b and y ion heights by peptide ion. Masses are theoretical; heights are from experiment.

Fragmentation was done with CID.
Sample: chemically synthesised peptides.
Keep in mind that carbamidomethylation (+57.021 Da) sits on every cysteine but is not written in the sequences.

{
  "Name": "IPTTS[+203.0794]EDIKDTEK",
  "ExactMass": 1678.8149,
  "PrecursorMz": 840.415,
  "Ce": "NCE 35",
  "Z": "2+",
  "data": {"276.155": [0.04, "y2"], "312.192": [0.05, "b3"], "377.203": [0.74, "y3"], "413.239": [0.09, "b4"], "489.243": [0.06, "y8^2"], "492.230": [0.48, "y4"], "620.325": [0.53, "y5"], "634.299": [0.79, "y9^2"], "652.317": [0.14, "b10^2"], "684.822": [0.04, "y10^2"], "703.351": [0.04, "b5"], "733.409": [1.00, "y6"], "735.346": [0.30, "y11^2"], "767.362": [0.25, "b12^2"], "783.873": [0.67, "y12^2"], "832.393": [0.24, "b6"], "848.436": [0.42, "y7"], "947.420": [0.49, "b7"], "977.479": [0.18, "y8"], "1188.599": [0.12, "b9"], "1267.590": [0.26, "y9"], "1303.626": [0.40, "b10"], "1368.638": [0.13, "y10"], "1404.674": [0.01, "b11"], "1469.685": [0.12, "y11"], "1533.717": [0.06, "b12"]}
}

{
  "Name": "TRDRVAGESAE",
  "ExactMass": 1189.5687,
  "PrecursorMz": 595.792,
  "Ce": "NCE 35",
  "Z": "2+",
  "data": {"219.098": [0.04, "y2"], "258.156": [0.13, "b2"], "306.130": [0.04, "y3"], "314.680": [0.02, "b5^2"], "350.198": [0.05, "b6^2"], "373.183": [0.58, "b3"], "378.709": [0.13, "b7^2"], "435.172": [0.09, "y4"], "443.230": [1.00, "b8^2"], "486.746": [0.30, "b9^2"], "492.194": [0.04, "y5"], "522.265": [0.50, "b10^2"], "529.284": [0.07, "b4"], "545.268": [0.10, "y10^2"], "563.231": [0.06, "y6"], "628.353": [0.04, "b5"], "662.299": [0.04, "y7"], "699.390": [0.01, "b6"], "818.400": [0.92, "y8"], "933.427": [0.35, "y9"]}
}

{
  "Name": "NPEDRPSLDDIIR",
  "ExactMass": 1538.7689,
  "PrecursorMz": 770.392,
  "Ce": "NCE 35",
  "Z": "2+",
  "data": {"355.167": [0.04, "b6^2"], "401.287": [0.40, "y3"], "456.173": [0.02, "b4"], "516.314": [0.56, "y4"], "542.809": [1.00, "y9^2"], "570.252": [0.06, "b10^2"], "600.323": [0.42, "y10^2"], "612.274": [0.14, "b5"], "631.341": [0.04, "y5"], "664.844": [0.18, "y11^2"], "709.326": [0.02, "b6"], "713.370": [0.12, "y12^2"], "744.425": [0.04, "y6"], "831.457": [0.04, "y7"], "909.442": [0.02, "b8"], "928.510": [0.28, "y8"], "1024.469": [0.52, "b9"], "1139.496": [0.42, "b10"], "1252.580": [0.08, "b11"], "1365.664": [0.10, "b12"]}
}

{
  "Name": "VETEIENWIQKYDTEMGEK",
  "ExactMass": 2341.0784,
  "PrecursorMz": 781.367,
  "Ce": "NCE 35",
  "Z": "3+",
  "data": {"229.118": [0.03, "b2"], "330.166": [0.02, "b3"], "333.177": [0.01, "y3"], "459.209": [0.02, "b4"], "464.217": [0.03, "y4"], "550.750": [0.08, "y9^2"], "572.293": [0.05, "b5"], "593.260": [0.03, "y5"], "614.779": [0.02, "y10^2"], "671.321": [0.06, "y11^2"], "685.851": [0.04, "b11^2"], "694.308": [0.12, "y6"], "701.335": [0.04, "b6"], "764.361": [0.12, "y12^2"], "767.383": [0.06, "b12^2"], "809.335": [0.17, "y7"], "815.378": [0.02, "b7"], "821.383": [0.12, "y13^2"], "824.896": [0.11, "b13^2"], "875.420": [0.02, "b14^2"], "885.904": [0.30, "y14^2"], "939.941": [0.02, "b15^2"], "942.446": [0.29, "y15^2"], "972.398": [0.05, "y8"], "1001.457": [0.03, "b8"], "1005.462": [0.01, "b16^2"], "1006.967": [0.16, "y16^2"], "1033.972": [0.01, "b17^2"], "1057.491": [1.00, "y17^2"], "1098.494": [0.05, "b18^2"], "1100.493": [0.02, "y9"], "1114.542": [0.03, "b9"], "1122.012": [0.03, "y18^2"], "1242.600": [0.03, "b10"]}
}

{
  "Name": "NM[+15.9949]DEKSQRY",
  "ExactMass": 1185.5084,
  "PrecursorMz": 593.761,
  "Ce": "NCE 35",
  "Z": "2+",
  "data": {"182.081": [0.04, "y1"], "262.086": [0.08, "b2"], "338.182": [0.06, "y2"], "377.113": [0.08, "b3"], "405.709": [0.06, "y6^2"], "425.174": [0.02, "b7^2"], "463.222": [0.12, "y7^2"], "466.241": [0.08, "y3"], "503.225": [0.18, "b8^2"], "506.155": [0.08, "b4"], "536.740": [0.14, "y8^2"], "553.273": [1.00, "y4"], "681.368": [0.18, "y5"], "721.282": [0.02, "b6"], "810.410": [0.20, "y6"], "925.437": [0.20, "y7"], "1005.442": [0.06, "b8"]}
}

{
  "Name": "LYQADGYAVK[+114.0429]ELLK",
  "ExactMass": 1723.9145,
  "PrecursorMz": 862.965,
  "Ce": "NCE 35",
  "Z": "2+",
  "data": {"260.197": [0.05, "y2"], "277.155": [0.09, "b2"], "373.281": [0.11, "y3"], "405.213": [0.30, "b3"], "457.787": [0.09, "y7^2"], "476.250": [0.18, "b4"], "502.324": [0.29, "y4"], "539.319": [0.04, "y8^2"], "567.830": [0.08, "y9^2"], "591.277": [0.24, "b5"], "612.306": [0.03, "b10^2"], "625.343": [0.09, "y10^2"], "648.299": [0.07, "b6"], "660.862": [0.07, "y11^2"], "676.828": [0.13, "b11^2"], "724.891": [0.52, "y12^2"], "733.370": [0.08, "b12^2"], "744.461": [0.94, "y5"], "789.912": [0.13, "b13^2"], "806.422": [0.55, "y13^2"], "811.362": [0.23, "b7"], "843.530": [0.58, "y6"], "882.399": [0.13, "b8"], "914.567": [0.78, "y7"], "981.468": [0.30, "b9"], "1077.630": [0.37, "y8"], "1134.652": [1.00, "y9"], "1223.605": [0.14, "b10"], "1249.679": [0.80, "y10"], "1320.716": [0.77, "y11"], "1352.648": [0.10, "b11"], "1448.774": [0.13, "y12"], "1465.732": [0.13, "b12"], "1578.816": [0.14, "b13"]}
}